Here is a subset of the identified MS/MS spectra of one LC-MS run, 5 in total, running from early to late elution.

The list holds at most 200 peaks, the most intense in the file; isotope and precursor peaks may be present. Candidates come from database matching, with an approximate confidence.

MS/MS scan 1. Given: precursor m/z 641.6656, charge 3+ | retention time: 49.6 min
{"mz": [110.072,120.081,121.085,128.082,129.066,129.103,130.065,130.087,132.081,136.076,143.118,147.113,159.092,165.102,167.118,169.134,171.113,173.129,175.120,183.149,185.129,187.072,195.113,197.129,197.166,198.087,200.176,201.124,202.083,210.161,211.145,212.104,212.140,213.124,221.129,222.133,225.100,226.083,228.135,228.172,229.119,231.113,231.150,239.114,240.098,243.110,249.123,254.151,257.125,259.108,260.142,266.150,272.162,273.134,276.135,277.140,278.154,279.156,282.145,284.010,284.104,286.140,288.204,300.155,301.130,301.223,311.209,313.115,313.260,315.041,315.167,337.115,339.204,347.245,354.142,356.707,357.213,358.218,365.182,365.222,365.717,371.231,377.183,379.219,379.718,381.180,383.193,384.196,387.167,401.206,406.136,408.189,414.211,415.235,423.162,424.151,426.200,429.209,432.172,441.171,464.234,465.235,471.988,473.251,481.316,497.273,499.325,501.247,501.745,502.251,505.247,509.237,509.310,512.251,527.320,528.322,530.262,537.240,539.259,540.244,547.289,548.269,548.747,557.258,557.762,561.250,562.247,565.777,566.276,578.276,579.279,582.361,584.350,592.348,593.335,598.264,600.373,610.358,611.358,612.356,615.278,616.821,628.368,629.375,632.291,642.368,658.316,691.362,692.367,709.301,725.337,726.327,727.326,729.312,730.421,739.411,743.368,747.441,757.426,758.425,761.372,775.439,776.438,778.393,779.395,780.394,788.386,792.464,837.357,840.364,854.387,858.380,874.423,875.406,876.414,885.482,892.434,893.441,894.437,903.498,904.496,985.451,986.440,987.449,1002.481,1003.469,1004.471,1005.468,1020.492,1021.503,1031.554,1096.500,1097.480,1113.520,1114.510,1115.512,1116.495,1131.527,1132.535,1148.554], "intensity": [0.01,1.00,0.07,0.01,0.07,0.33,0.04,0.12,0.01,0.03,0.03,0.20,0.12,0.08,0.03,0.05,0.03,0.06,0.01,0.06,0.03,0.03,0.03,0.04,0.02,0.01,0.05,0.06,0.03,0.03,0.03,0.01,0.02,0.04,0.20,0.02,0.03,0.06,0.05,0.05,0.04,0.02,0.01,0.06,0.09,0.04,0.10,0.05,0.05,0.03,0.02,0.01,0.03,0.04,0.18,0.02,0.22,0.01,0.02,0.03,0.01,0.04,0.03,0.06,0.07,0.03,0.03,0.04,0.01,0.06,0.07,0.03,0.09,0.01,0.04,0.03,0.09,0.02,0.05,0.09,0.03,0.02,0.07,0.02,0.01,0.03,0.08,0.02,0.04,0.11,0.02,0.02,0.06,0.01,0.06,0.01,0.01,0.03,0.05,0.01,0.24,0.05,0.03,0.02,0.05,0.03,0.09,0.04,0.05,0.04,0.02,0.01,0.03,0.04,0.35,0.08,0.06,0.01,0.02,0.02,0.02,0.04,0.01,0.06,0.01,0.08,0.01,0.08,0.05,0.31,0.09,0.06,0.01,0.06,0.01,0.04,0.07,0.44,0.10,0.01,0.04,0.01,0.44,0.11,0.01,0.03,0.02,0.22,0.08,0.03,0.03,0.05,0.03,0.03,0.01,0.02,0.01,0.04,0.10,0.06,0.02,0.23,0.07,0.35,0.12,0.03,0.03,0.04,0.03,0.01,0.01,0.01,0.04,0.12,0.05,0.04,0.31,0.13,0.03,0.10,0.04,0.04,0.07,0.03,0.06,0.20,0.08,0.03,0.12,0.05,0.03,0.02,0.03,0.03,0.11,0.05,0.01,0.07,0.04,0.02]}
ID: KVEGLTFQQNSLNWMK (confidence 99%)
Bond coverage: 13 of 15
Measured neutral mass: 1921.975 Da
Fragment annotation:
- immonium F, 120.081
- immonium F iso1, 121.085
- y(1)-H2O, 129.103
- y(1)-NH3, 130.087
- int(GL-CO), 143.118
- y(1), 147.113
- immonium W, 159.092
- int(GL), 171.113
- int(SL-CO), 173.129
- int(EG), 187.072
- a(2), 200.176
- int(SL), 201.124
- int(NS), 202.083
- b(2)-H2O, 210.161
- b(2)-NH3, 211.145
- int(TF-CO), 221.129
- int(TF-CO) iso1, 222.133
- int(LN), 228.135
- b(2), 228.172
- int(VE), 229.119
- int(TF-H2O), 231.113
- int(QN), 243.110
- int(TF), 249.123
- int(GLT-H2O), 254.151
- int(QQ), 257.125
- y(2)-H2O, 260.142
- int(GLT), 272.162
- int(NW-CO), 273.134
- int(FQ), 276.135
- int(FQ) iso1, 277.140
- y(2), 278.154
- y(2) iso1, 279.156
- int(EGL-H2O), 282.145
- int(VEG), 286.140
- int(EGL), 300.155
- int(NW), 301.130
- int(NSL), 315.167
- b(3)-H2O, 339.204
- b(3), 357.213
- b(3) iso1, 358.218
- int(TFQ), 377.183
- b(7)-H2O(2+), 379.219
- b(7)-H2O(2+) iso1, 379.718
- int(EGLT), 401.206
- int(LNW), 414.211
- int(NSLN), 429.209
- int(NWM), 432.172
- y(3), 464.234
- y(3) iso1, 465.235
- a(5), 499.325
- int(SLNW), 501.247
- y(8)-H2O(2+), 501.745
- b(5)-H2O, 509.310
- b(5), 527.320
- b(5) iso1, 528.322
- y(4)-NH3, 561.250
- y(9)-H2O(2+), 565.777
- y(9)-H2O(2+) iso1, 566.276
- y(4), 578.276
- y(4) iso1, 579.279
- a(6), 600.373
- b(6)-H2O, 610.358
- b(6)-H2O iso1, 611.358
- b(6)-H2O iso2, 612.356
- b(11)(2+), 616.821
- b(6), 628.368
- b(6) iso1, 629.375
- y(5), 691.362
- y(5) iso1, 692.367
- a(7), 747.441
- b(7)-H2O, 757.426
- b(7)-H2O iso1, 758.425
- y(6)-NH3, 761.372
- b(7), 775.439
- b(7) iso1, 776.438
- y(6), 778.393
- y(6) iso1, 779.395
- y(6) iso2, 780.394
- y(7)-H2O, 874.423
- y(7)-NH3, 875.406
- y(7)-NH3 iso1, 876.414
- b(8)-H2O, 885.482
- y(7), 892.434
- y(7) iso1, 893.441
- y(7) iso2, 894.437
- b(8), 903.498
- b(8) iso1, 904.496
- y(8)-H2O, 1002.481
- y(8)-NH3, 1003.469
- y(8)-NH3 iso1, 1004.471
- y(8)-NH3 iso2, 1005.468
- y(8), 1020.492
- y(8) iso1, 1021.503
- b(9), 1031.554
- y(9)-NH3, 1131.527
- y(9)-NH3 iso1, 1132.535
- y(9), 1148.554

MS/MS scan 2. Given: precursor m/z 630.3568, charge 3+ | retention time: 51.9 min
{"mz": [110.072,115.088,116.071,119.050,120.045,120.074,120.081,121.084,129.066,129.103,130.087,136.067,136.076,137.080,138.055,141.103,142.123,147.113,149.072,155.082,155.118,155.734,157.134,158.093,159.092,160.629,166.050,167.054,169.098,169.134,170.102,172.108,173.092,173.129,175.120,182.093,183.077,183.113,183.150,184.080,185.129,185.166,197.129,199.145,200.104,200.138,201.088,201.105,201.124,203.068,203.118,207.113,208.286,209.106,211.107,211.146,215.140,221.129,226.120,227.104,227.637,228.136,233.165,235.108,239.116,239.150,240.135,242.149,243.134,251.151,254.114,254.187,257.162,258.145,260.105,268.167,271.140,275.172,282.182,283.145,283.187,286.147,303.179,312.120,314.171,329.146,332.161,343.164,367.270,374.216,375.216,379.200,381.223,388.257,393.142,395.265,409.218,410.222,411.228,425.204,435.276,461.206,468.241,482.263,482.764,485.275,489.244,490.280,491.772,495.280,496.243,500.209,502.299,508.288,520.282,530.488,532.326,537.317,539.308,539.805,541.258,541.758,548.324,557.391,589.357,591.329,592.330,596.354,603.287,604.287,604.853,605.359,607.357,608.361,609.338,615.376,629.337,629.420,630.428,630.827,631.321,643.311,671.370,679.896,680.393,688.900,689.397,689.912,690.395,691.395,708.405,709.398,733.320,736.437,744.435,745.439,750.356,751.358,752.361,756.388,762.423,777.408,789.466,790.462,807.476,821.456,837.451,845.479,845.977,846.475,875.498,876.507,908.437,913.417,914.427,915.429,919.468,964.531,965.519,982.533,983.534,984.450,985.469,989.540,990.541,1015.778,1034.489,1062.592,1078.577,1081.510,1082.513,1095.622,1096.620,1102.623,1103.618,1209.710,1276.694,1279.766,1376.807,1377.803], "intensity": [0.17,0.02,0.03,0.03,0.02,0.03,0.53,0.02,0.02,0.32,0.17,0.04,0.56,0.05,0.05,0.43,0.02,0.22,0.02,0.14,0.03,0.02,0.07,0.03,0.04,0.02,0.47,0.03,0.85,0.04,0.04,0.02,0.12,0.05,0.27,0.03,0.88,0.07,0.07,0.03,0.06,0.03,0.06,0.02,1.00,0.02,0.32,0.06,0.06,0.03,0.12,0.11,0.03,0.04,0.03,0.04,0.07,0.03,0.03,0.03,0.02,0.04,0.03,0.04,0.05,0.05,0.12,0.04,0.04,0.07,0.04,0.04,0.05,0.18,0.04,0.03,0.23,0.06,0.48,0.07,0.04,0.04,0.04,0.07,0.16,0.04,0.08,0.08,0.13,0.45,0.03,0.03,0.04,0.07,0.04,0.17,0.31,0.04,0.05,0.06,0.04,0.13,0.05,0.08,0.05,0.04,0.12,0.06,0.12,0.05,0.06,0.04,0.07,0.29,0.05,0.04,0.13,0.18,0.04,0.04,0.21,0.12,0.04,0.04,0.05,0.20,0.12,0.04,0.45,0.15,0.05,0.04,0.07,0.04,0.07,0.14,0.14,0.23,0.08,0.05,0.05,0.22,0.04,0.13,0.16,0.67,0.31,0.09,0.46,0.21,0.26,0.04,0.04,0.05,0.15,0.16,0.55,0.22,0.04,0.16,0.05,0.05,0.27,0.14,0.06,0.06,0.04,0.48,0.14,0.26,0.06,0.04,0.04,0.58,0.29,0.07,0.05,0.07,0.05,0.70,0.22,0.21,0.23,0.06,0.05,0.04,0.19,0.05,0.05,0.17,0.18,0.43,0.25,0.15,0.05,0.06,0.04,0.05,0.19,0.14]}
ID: AQAELPAILHTELNLQK (confidence 99%)
Bond coverage: 14 of 16
Measured neutral mass: 1888.049 Da
Fragment annotation:
- immonium H, 110.072
- y(1)-H2O, 129.103
- y(1)-NH3, 130.087
- y(1), 147.113
- a(2), 172.108
- b(2)-H2O, 182.093
- b(2)-NH3, 183.077
- b(2)-NH3 iso1, 184.080
- b(2), 200.104
- b(2) iso1, 201.105
- b(3)-NH3, 254.114
- y(2)-H2O, 257.162
- y(2)-NH3, 258.145
- b(3), 271.140
- y(2), 275.172
- int(LPA), 282.182
- int(LPA) iso1, 283.187
- int(AEL), 314.171
- int(QAE), 329.146
- y(3), 388.257
- int(LPAI), 395.265
- int(AELP), 411.228
- int(AILH), 435.276
- y(4)-NH3, 485.275
- y(8)(2+), 491.772
- b(5)-NH3, 496.243
- y(4), 502.299
- int(PAILH), 532.326
- y(9)-H2O(2+), 539.308
- y(9)-H2O(2+) iso1, 539.805
- y(10)(2+), 604.853
- y(10)(2+) iso1, 605.359
- y(5), 615.376
- y(12)-H2O(2+), 679.896
- y(12)-NH3(2+), 680.393
- y(12)(2+), 688.900
- y(12)(2+) iso1, 689.397
- y(13)-H2O(2+), 736.437
- y(6), 744.435
- y(13)(2+), 745.439
- b(8)-NH3, 777.408
- y(7), 845.479
- y(7) iso1, 846.475
- y(8)-H2O, 964.531
- y(8)-NH3, 965.519
- y(8), 982.533
- y(8) iso1, 983.534
- y(9)-NH3, 1078.577
- y(9), 1095.622
- y(9) iso1, 1096.620
- y(12), 1376.807
- y(12) iso1, 1377.803

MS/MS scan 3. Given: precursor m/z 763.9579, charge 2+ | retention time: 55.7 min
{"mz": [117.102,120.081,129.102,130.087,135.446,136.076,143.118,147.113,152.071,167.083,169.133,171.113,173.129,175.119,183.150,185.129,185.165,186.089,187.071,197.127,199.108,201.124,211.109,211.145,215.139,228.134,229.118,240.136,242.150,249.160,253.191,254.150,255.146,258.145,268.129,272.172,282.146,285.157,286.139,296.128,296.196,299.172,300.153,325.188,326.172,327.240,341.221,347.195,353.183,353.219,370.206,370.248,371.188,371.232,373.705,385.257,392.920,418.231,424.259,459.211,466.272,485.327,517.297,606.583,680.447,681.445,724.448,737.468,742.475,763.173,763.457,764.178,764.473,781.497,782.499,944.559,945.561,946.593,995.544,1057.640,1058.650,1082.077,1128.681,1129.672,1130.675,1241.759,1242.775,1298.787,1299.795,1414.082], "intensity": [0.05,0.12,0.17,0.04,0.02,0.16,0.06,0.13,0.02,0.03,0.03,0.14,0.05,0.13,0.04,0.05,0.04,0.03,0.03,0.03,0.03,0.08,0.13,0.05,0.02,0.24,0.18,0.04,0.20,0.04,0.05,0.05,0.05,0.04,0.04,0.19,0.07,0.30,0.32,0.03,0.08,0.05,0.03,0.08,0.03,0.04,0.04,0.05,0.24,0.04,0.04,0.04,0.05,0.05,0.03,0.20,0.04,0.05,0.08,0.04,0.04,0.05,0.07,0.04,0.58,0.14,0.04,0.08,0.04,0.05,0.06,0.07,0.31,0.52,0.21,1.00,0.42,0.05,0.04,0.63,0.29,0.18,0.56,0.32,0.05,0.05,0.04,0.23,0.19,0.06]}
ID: VQGLALYTPVVLPR via the M+1 peak (confidence 90%)
Bond coverage: 10 of 13
Measured neutral mass: 1525.901 Da (M+1 peak)
Fragment annotation:
- immonium Y, 136.076
- int(GL-CO), 143.118
- int(PV-CO), 169.133
- int(GL), 171.113
- y(1), 175.119
- int(LP-CO), 183.150
- int(LA), 185.129
- int(QG), 186.089
- int(PV), 197.127
- int(TP), 199.108
- b(2)-NH3, 211.109
- int(LP), 211.145
- b(2), 228.134
- int(GLA), 242.150
- y(2)-NH3, 255.146
- b(3)-NH3, 268.129
- y(2), 272.172
- b(3), 285.157
- int(PVV), 296.196
- int(QGL), 299.172
- int(QGLA), 370.206
- y(3), 385.257
- y(6), 680.447
- y(6) iso1, 681.445
- precursor(2+), 763.457
- y(7), 781.497
- y(7) iso1, 782.499
- y(8), 944.559
- y(8) iso1, 945.561
- y(9), 1057.640
- y(9) iso1, 1058.650
- y(10), 1128.681
- y(11), 1241.759
- y(12), 1298.787
- y(12) iso1, 1299.795

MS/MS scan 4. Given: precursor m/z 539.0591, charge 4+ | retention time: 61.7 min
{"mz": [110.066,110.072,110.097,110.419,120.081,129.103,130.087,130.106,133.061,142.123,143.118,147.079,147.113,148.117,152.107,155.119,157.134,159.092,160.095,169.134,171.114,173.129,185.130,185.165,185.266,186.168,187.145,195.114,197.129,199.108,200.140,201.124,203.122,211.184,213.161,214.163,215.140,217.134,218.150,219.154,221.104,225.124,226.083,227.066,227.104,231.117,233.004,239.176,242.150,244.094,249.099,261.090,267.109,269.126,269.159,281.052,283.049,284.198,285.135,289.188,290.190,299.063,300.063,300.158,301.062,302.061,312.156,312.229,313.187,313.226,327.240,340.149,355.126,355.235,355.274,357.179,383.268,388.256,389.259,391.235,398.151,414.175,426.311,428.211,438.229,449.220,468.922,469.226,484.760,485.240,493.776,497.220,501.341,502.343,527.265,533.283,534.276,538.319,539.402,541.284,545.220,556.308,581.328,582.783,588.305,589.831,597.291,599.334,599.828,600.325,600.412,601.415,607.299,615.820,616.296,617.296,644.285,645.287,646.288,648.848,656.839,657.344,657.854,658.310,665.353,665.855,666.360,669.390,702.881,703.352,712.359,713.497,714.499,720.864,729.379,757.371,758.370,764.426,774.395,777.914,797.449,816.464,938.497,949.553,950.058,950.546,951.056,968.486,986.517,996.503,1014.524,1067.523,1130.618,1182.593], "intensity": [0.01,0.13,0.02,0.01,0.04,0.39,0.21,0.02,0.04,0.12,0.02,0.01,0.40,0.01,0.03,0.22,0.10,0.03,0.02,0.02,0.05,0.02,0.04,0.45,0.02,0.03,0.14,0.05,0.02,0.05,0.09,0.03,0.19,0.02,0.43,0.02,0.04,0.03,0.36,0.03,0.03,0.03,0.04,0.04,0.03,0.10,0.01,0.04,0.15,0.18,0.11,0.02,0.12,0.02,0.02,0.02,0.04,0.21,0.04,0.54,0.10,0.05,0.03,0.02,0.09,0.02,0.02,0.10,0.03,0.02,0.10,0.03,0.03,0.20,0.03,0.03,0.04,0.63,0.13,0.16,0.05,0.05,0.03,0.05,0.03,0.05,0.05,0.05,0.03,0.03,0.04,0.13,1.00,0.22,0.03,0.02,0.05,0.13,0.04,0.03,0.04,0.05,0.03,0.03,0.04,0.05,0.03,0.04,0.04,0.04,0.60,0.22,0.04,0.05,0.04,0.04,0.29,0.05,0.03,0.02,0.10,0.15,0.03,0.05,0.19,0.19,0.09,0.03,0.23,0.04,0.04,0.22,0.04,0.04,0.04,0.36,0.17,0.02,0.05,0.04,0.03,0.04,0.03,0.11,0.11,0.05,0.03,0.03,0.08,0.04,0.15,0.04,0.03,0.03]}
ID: KTSPVDEKALQDQLVLVAAK (confidence 99%)
Bond coverage: 11 of 19
Measured neutral mass: 2152.207 Da
Fragment annotation:
- y(1)-H2O, 129.103
- y(1)-NH3, 130.087
- y(1)-H2O iso1, 130.106
- y(1), 147.113
- y(1) iso1, 148.117
- b(3)(2+), 159.092
- b(4)-NH3(2+), 199.108
- y(2)-H2O, 200.140
- y(2)-NH3, 201.124
- y(2), 218.150
- y(2) iso1, 219.154
- int(VAA), 242.150
- int(LVA), 284.198
- y(3), 289.188
- y(3) iso1, 290.190
- b(3)-NH3, 300.158
- int(PVD), 312.156
- int(VLV), 312.229
- int(ALQ), 313.187
- int(KAL), 313.226
- int(LVAA), 355.235
- int(LQD), 357.179
- int(VLVA), 383.268
- y(4), 388.256
- y(4) iso1, 389.259
- b(12)(3+), 438.229
- int(LQDQ), 485.240
- y(5), 501.341
- y(5) iso1, 502.343
- b(11)(2+), 599.334
- y(6), 600.412
- y(6) iso1, 601.415
- b(12)(2+), 656.839
- b(12)(2+) iso1, 657.344
- b(13)-NH3(2+), 712.359
- y(7), 713.497
- y(7) iso1, 714.499
- b(13)(2+), 720.864
- a(7), 729.379
- b(7), 757.371
- b(7) iso1, 758.370
- b(9)-H2O, 938.497

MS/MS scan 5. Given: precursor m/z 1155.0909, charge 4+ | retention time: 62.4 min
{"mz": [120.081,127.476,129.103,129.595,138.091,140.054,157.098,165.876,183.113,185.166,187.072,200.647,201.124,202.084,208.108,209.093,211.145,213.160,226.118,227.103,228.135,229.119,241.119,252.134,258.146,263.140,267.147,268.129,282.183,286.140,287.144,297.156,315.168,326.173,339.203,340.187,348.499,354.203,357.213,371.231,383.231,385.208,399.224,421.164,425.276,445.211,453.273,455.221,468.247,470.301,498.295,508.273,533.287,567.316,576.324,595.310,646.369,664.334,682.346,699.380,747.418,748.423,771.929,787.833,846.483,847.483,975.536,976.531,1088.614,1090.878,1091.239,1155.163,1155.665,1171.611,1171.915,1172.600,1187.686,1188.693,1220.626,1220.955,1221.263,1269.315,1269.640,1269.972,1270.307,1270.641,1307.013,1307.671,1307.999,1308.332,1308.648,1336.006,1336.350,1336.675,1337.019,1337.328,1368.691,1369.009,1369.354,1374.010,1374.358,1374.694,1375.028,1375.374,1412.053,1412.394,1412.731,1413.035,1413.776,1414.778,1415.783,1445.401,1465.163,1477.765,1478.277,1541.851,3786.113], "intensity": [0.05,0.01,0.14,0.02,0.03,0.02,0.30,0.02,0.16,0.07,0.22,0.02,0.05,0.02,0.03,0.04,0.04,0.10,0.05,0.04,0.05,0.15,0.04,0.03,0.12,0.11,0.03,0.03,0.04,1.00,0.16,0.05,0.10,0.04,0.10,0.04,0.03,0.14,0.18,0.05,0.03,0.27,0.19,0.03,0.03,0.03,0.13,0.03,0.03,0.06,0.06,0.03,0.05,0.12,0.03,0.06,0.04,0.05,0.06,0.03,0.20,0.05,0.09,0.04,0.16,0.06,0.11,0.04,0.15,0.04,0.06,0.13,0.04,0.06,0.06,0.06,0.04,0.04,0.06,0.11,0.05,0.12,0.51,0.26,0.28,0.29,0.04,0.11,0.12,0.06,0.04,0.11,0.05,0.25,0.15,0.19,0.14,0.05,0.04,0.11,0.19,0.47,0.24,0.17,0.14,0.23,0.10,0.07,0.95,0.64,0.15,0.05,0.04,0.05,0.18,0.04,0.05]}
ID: VGEVLNSIFFELEADEREPTESTQQLNKPEVLEVTLNRPF (confidence 90%)
Bond coverage: 19 of 39
Measured neutral mass: 4616.334 Da
Fragment annotation:
- immonium F, 120.081
- a(2), 129.103
- b(2), 157.098
- int(SI-H2O), 183.113
- int(VL-CO), 185.166
- int(GE), 187.072
- int(SI), 201.124
- int(NS), 202.084
- int(EP-H2O), 209.093
- int(VL), 213.160
- int(EP), 227.103
- int(LN), 228.135
- int(EV), 229.119
- a(3), 258.146
- y(2), 263.140
- y(4)(2+), 267.147
- b(3)-H2O, 268.129
- b(3), 286.140
- b(3) iso1, 287.144
- int(LNS-H2O), 297.156
- int(LNS), 315.168
- int(PEV), 326.173
- a(4), 357.213
- b(4), 385.208
- int(GEVL), 399.224
- a(5), 470.301
- b(5), 498.295
- y(4), 533.287
- b(6)-NH3, 595.310
- y(5), 646.369
- b(7)-NH3, 682.346
- b(7), 699.380
- y(6), 747.418
- y(6) iso1, 748.423
- y(7), 846.483
- y(7) iso1, 847.483
- y(8), 975.536
- y(8) iso1, 976.531
- y(9), 1088.614
- y(20)(2+), 1171.611
- y(10), 1187.686
- y(10) iso1, 1188.693
- y(32)(3+), 1269.315
- y(32)(3+) iso1, 1269.640
- y(32)(3+) iso2, 1269.972
- y(32)(3+) iso3, 1270.307
- y(33)(3+), 1307.013
- y(34)(3+), 1336.006
- y(34)(3+) iso1, 1336.350
- y(34)(3+) iso2, 1336.675
- y(34)(3+) iso3, 1337.019
- y(35)(3+), 1374.010
- y(12), 1413.776
- y(12) iso1, 1414.778
- y(12) iso2, 1415.783
- b(13), 1477.765
- y(13), 1541.851

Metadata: Sample species: Homo sapiens. Acquired with HCD fragmentation.